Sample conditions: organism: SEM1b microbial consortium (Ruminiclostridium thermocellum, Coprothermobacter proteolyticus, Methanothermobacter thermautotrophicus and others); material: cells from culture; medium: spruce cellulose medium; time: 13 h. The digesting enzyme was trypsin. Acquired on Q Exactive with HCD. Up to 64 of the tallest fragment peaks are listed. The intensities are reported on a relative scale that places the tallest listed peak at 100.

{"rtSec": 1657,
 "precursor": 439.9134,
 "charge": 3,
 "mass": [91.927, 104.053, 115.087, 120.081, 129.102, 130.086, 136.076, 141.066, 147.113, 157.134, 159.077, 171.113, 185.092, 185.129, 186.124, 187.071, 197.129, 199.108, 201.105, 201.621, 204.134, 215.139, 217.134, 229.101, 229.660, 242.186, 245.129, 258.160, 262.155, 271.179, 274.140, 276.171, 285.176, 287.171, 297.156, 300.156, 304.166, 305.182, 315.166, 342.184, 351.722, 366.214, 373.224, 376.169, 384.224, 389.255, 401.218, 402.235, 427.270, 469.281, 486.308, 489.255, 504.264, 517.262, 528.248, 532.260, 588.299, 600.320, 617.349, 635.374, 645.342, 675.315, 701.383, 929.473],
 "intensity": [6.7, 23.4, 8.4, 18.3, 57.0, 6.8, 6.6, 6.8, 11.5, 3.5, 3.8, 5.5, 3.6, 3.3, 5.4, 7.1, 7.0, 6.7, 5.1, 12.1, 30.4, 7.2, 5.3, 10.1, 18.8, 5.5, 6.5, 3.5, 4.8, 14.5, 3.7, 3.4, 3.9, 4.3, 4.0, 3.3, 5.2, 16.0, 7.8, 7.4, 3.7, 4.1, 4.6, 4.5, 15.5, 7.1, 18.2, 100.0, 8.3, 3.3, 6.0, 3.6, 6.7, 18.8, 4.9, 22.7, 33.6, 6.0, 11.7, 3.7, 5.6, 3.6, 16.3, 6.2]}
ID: IKFPMLADPTGK
Match probability: 0.99
Formula: C61H100N14O16S
Error: +1.6 ppm
Matched intensity: 75%
Cleavages seen: 10 of 11
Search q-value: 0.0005
Precursor neutral mass: 1316.718 Da
Peak labels:
147.11 → y1
204.13 → y2
305.18 → y3
402.24 → y4
201.62 → y4²⁺
517.26 → y5
588.30 → y6
701.38 → y7
929.47 → y9
242.19 → b2
389.26 → b3
486.31 → b4
617.35 → b5
129.10 → y1-H2O
130.09 → y1-NH3
287.17 → y3-H2O
384.22 → y4-H2O
186.12 → b3-H2O²⁺
469.28 → b4-NH3
600.32 → b5-NH3
141.07 → TG-H2O internal
157.13 → LA-CO internal
159.08 → TG internal
171.11 → PT-CO internal
185.13 → LA internal
187.07 → AD internal
199.11 → PT internal
201.11 → PM-CO internal
217.13 → FP-CO internal
229.10 → PM internal
245.13 → FP internal
276.17 → KF internal
300.16 → LAD internal
342.18 → PML internal
373.22 → KFP internal
376.17 → FPM internal
489.26 → FPML internal
504.26 → KFPM internal
528.25 → PMLAD internal
104.05 → M immonium
120.08 → F immonium